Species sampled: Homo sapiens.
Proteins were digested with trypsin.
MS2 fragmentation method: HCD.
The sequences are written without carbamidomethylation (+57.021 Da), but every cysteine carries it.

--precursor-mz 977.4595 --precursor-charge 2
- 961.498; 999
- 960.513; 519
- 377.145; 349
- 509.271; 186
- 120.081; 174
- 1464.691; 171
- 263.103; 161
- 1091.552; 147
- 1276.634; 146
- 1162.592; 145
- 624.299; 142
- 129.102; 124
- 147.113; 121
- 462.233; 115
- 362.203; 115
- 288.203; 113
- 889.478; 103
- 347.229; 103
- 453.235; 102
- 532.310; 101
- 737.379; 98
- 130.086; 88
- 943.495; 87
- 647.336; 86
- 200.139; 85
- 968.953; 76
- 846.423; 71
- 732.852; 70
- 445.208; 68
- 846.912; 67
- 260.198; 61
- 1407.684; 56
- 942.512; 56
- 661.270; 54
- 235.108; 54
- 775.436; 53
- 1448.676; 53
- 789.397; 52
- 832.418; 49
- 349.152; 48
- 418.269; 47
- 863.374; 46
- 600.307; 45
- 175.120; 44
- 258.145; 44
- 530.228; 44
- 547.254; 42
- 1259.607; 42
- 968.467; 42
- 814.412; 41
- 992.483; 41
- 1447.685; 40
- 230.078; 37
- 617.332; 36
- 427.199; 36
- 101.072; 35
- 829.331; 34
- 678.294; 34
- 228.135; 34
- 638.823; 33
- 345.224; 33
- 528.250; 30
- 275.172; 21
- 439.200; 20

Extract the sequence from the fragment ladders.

Converting the precursor at m/z 977.4595 (2+) to neutral mass gives 1952.904 Da.

y-ion ladder, read starting at the C-terminus, from H2O plus a proton (19.018):
y1 147.113: +128.095 = K
y2 260.198: +113.085 = L/I
y3 347.229: +87.031 = S
y4 418.269: +71.040 = A
y5 532.310: +114.041 = N
y6 647.336: +115.026 = D
y7 775.436: +128.100 = K
y8 889.478: +114.042 = N
y9 960.513: +71.035 = A
y10 1091.552: +131.039 = M
y11 1162.592: +71.040 = A
y12 1276.634: +114.042 = N
y13 1407.684: +131.050 = M
y14 1464.691: +57.007 = G
Spacing between the final y ion and MH+: 489.22 = residues not identified by this step

b-ion ladder, read starting at the N-terminus, from a single proton (1.007):
b2 263.103: +262.096 = a gap that fits D + F, or M + M (order open)
b3 377.145: +114.042 = N
b5 547.254: +170.109 = a gap that fits A + V, or G + L/I (order open)
b6 678.294: +131.040 = M
b8 863.374: +185.080 = a gap that fits A + N, or G + Q (order open)

The complement of y 1464.691 lies 113.08 from b 377.145: L/I

Combined: (262.096 Da)NLGMNAMANKDNASLK. These steps give only the mass of each gap. Leu and Ile weigh the same, so both are written L.

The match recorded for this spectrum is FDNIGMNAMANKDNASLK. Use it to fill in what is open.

FD weighs 262.095, for the gap of 262.096.
Calculated mass 1952.908 Da; observed 1952.904 Da.

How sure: confident
Annotated peaks: 147.113 [y1]; 260.198 [y2]; 347.229 [y3]; 418.269 [y4]; 532.310 [y5]; 647.336 [y6]; 775.436 [y7]; 889.478 [y8]; 960.513 [y9]; 1091.552 [y10]; 1162.592 [y11]; 1276.634 [y12]; 638.823 [y12 2+]; 1407.684 [y13]; 1464.691 [y14]; 732.852 [y14 2+]; 789.397 [y15 2+]; 846.423 [y16 2+]; 263.103 [b2]; 377.145 [b3]; 547.254 [b5]; 678.294 [b6]; 863.374 [b8]; 129.102 [y1-H2O]; 130.086 [y1-NH3]; 942.512 [y9-H2O]; 943.495 [y9-NH3]; 1259.607 [y12-NH3]; 1447.685 [y14-NH3]; 530.228 [b5-NH3]; 661.270 [b6-NH3]; 235.108 [a2]; 349.152 [a3]; 968.467 [precursor-H2O 2+]; 968.953 [precursor-NH3 2+]; 200.139 [NI-CO internal]; 228.135 [NI internal]; 230.078 [DN internal]; 120.081 [Imm-F]; 1448.676 [y14-NH3 isotope]